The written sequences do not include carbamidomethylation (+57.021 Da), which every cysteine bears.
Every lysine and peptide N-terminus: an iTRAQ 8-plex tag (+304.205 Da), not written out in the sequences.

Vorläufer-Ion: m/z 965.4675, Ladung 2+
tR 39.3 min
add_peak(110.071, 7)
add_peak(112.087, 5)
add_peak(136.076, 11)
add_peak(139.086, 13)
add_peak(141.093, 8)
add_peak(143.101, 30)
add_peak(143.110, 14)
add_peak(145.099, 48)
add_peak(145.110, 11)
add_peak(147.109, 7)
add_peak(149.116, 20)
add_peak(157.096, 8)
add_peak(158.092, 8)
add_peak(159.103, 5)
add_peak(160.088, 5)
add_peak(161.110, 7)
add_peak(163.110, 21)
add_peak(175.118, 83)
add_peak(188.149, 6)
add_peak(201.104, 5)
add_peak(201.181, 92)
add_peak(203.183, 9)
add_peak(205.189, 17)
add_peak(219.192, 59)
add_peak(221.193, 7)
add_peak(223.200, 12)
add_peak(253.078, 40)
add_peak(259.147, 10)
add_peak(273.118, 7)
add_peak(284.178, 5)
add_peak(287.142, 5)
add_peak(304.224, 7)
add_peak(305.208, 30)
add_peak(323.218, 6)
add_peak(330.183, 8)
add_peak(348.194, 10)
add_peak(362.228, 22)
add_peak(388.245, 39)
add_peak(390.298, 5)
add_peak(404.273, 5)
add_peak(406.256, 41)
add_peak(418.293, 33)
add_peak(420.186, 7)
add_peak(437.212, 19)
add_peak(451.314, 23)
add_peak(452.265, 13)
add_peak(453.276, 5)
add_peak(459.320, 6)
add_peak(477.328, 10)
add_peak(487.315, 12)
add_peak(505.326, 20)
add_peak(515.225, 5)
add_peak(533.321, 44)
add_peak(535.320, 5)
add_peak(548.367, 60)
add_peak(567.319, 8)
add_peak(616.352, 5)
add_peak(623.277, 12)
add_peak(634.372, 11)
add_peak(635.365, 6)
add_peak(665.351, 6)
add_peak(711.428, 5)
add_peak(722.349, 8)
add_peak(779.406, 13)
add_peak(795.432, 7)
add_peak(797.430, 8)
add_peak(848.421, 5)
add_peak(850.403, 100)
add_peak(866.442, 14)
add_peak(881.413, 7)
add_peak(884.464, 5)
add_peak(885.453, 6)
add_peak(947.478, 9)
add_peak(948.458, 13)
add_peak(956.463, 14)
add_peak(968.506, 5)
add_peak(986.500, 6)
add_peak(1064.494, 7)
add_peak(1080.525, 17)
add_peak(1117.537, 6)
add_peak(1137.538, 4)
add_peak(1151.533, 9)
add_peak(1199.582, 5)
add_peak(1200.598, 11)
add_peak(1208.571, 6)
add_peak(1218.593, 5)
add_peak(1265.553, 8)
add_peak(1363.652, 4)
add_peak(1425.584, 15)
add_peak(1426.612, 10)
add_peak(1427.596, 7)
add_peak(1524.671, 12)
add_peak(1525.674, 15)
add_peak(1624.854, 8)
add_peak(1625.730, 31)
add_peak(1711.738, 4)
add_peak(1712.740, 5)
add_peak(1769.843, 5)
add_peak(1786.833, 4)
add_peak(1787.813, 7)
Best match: TVCNSVDGAVGEFDR
Est. probability: 0.99
Theoretical neutral mass: 1928.9205 Da; Precursor mass error: -0.0 ppm; Bonds covered: 11 of 14; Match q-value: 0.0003; From protein: Exportin-2 (CAS, A0A3R7M401); Protein positions: 629-643; Taxon: Penaeus vannamei; Order not fixed by the main ion series: V6-D7, G11-E12, F13-D14
Explained peaks:
ion	m/z
y8	850.403
y1	175.118
b1	406.256
b2	505.326
y3	437.212
b7	1080.525
y13	1425.584
y14 13C	1525.674
b5	866.442
precursor-H2O(2+)	956.463
b4	779.406
b6-NH3	948.458
y5	623.277
y14	1524.671
b2-H2O	487.315
a2	477.328
y11	1151.533
b6-H2O	947.478
y6	722.349
y12	1265.553
y1-NH3	158.092
y3-NH3	420.186
y10	1064.494
y2-NH3	273.118
b3	665.351
b9	1208.571
b5-H2O	848.421
immonium R-NH3	112.087
b8	1137.538
Looks chimeric with: LDTYSTMTYPK [z=2] - y1 451.314, b2 533.321, y2 548.367, b3 634.372, y3 711.428, b4 797.430, b5 884.464

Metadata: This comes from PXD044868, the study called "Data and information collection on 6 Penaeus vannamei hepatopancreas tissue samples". Organism of origin: Penaeus vannamei. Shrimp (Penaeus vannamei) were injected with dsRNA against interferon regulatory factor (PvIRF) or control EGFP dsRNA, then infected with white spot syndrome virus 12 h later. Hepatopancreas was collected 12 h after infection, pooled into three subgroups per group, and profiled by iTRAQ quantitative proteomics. The sample: material: hepatopancreas; treatment: white spot syndrome virus infection; time: 12 h post infection. Protease for the digest: trypsin. Data acquired on Q Exactive HF.